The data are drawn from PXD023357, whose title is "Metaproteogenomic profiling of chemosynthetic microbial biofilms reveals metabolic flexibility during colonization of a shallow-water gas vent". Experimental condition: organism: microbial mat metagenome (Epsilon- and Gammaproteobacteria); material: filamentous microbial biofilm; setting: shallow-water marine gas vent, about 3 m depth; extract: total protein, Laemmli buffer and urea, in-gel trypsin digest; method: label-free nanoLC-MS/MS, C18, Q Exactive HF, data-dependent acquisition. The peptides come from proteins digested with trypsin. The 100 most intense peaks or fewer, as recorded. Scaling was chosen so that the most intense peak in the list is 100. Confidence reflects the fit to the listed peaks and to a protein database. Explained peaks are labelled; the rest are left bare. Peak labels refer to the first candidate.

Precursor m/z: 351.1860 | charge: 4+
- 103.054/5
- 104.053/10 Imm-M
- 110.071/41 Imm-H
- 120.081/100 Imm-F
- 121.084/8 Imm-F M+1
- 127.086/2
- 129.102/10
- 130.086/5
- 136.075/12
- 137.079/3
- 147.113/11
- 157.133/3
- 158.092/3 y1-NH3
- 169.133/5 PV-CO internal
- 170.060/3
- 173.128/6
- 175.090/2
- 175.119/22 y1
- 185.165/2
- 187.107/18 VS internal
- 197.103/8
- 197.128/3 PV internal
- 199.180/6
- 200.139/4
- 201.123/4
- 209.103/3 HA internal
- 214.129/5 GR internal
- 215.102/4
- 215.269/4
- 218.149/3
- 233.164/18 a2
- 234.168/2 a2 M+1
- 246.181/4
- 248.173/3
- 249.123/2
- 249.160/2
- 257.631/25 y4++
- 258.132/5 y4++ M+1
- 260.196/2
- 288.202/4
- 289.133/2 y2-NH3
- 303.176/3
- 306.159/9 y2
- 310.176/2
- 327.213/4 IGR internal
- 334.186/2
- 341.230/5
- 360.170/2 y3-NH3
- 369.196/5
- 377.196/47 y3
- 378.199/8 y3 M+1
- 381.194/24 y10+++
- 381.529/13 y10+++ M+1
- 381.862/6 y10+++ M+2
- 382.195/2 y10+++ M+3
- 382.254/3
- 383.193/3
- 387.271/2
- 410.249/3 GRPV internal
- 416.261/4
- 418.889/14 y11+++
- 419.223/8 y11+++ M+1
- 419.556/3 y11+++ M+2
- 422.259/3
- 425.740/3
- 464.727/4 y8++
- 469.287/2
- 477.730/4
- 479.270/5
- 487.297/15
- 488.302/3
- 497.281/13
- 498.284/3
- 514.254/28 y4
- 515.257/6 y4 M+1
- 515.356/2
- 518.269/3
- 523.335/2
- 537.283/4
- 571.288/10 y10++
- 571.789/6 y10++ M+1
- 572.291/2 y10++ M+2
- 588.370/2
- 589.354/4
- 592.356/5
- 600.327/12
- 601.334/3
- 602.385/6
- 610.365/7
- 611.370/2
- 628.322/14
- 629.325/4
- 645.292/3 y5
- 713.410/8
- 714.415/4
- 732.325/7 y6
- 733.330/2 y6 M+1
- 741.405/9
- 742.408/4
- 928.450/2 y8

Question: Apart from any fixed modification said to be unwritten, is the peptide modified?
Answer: No modifications to list.

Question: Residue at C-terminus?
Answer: R = arginine.

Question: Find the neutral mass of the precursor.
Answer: Applying (m/z − 1.00728) × 4 yields 1400.715 Da.

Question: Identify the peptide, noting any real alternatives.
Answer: FIGRPVSMHAMR
Certainty: firm, 99%

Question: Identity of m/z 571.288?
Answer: m/z 571.288 is due to y10++, that is, the last 10 residues (GRPVSMHAMR), charge 2+.

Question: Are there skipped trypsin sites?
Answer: None were missed.

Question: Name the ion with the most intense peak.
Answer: m/z 120.081 corresponds to Imm-F, i.e. the immonium ion of phenylalanine.

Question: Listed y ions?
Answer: y1, y2, y3, y4, y5, y6, y8, y10 and y11.